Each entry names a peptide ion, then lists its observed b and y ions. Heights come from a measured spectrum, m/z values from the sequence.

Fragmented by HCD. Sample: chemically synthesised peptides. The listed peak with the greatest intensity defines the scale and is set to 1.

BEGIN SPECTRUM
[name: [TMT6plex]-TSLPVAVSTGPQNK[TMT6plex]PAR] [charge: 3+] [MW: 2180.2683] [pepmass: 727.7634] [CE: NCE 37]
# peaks
	172.108=0.01 "y3++"
	175.119=0.18 "y1"
	246.156=0.01 "y2"
	331.218=0.19 "b1"
	343.209=0.16 "y3"
	350.737=0.02 "y4++"
	407.758=0.01 "y5++"
	418.250=0.59 "b2"
	520.314=0.06 "y7++"
	531.334=1.00 "b3"
	548.825=0.06 "y8++"
	599.349=0.04 "y9++"
	628.387=0.09 "b4"
	642.865=0.05 "y10++"
	692.399=0.01 "y11++"
	700.467=0.07 "y4"
	727.455=0.36 "b5"
	727.917=0.03 "y12++"
	777.452=0.02 "y13++"
	798.492=0.31 "b6"
	814.510=0.04 "y5"
	825.978=0.07 "y14++"
	882.520=0.03 "y15++"
	897.561=0.06 "b7"
	984.593=0.02 "b8"
	1039.621=0.11 "y7"
	1096.642=0.15 "y8"
	1197.690=0.10 "y9"
	1284.722=0.20 "y10"
	1367.773=0.01 "b12"
	1383.791=0.08 "y11"
	1454.828=0.11 "y12"
	1553.896=0.04 "y13"
	1650.949=0.10 "y14"
END SPECTRUM

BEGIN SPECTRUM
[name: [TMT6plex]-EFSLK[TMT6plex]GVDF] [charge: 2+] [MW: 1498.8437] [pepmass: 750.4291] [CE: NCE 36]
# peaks
	166.086=0.02 "y1"
	281.113=0.02 "y2"
	359.213=0.40 "b1"
	506.281=0.18 "b2"
	532.331=0.24 "b5++"
	560.842=0.28 "b6++"
	593.313=0.27 "b3"
	610.376=0.23 "b7++"
	667.890=1.00 "b8++"
	706.397=0.19 "b4"
	794.461=0.17 "y5"
	907.545=0.18 "y6"
	994.577=0.13 "y7"
	1141.646=0.13 "y8"
END SPECTRUM

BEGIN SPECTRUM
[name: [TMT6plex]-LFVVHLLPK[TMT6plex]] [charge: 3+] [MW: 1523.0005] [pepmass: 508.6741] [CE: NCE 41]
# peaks
	237.168=0.06 "y2++"
	343.254=0.14 "b1"
	376.276=0.33 "y1"
	413.263=0.21 "b5++"
	473.328=1.00 "y2"
	490.323=0.34 "b2"
	586.413=0.12 "y3"
	589.391=0.64 "b3"
	688.460=0.78 "b4"
	699.497=0.03 "y4"
	825.518=0.03 "b5"
END SPECTRUM

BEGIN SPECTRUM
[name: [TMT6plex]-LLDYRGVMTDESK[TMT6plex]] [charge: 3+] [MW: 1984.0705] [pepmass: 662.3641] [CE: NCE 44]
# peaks
	343.254=0.46 "b1"
	376.276=0.47 "y1"
	445.768=0.05 "b5++"
	456.338=0.22 "b2"
	463.308=0.32 "y2"
	474.279=0.02 "b6++"
	523.813=0.02 "b7++"
	571.365=1.00 "b3"
	589.334=0.02 "b8++"
	592.350=0.34 "y3"
	626.332=0.04 "y9++"
	697.371=0.20 "b10++"
	707.377=0.17 "y4"
	707.864=0.38 "y10++"
	734.429=0.07 "b4"
	761.892=0.02 "b11++"
	765.377=0.02 "y11++"
	808.425=0.15 "y5"
	890.530=0.01 "b5"
	939.465=0.10 "y6"
	1038.534=0.01 "y7"
	1095.555=0.06 "y8"
END SPECTRUM

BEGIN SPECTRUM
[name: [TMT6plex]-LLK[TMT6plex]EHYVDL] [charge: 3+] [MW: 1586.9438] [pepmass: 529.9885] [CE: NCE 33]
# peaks
	132.102=0.02 "y1"
	247.129=0.06 "y2"
	343.254=0.01 "b1"
	346.197=0.01 "y3"
	407.302=0.03 "b3++"
	471.823=0.36 "b4++"
	540.352=1.00 "b5++"
	621.884=0.20 "b6++"
	671.418=0.04 "b7++"
	728.932=0.06 "b8++"
END SPECTRUM